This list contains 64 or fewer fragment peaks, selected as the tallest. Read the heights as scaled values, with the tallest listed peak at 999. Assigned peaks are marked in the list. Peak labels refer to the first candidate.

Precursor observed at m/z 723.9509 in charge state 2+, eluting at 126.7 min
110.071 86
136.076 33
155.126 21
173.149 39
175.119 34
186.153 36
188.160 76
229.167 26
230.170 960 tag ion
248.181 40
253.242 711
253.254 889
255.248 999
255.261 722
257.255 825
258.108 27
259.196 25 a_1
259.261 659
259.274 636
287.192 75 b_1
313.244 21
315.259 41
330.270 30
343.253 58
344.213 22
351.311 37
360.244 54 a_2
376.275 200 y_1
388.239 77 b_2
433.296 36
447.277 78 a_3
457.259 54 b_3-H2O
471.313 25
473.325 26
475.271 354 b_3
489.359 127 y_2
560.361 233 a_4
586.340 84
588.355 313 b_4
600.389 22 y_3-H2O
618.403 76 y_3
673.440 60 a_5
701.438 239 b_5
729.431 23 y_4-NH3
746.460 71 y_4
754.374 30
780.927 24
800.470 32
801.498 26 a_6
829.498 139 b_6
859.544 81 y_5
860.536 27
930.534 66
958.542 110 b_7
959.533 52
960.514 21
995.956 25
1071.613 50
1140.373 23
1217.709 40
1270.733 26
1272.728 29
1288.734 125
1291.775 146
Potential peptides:
1. [TMT6plex]-GTSILQELK[TMT6plex] | secure
Chemical formula: C59[13C]8H117N13[15N]2O19; Mass error: +0.9 ppm; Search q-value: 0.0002; Stretches of unproven order: none

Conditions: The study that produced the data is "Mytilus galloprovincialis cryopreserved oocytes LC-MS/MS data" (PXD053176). organism=Mytilus galloprovincialis. Recorded for this sample: material: oocytes; multiplexed conditions: seawater control, DMSO 1.5 M, ethylene glycol 1.5 M, each cryoprotectant with flash freezing or monitored slow freezing; fraction: 5. The protein sample was treated with trypsin for digestion. The data come from LTQ Orbitrap Elite.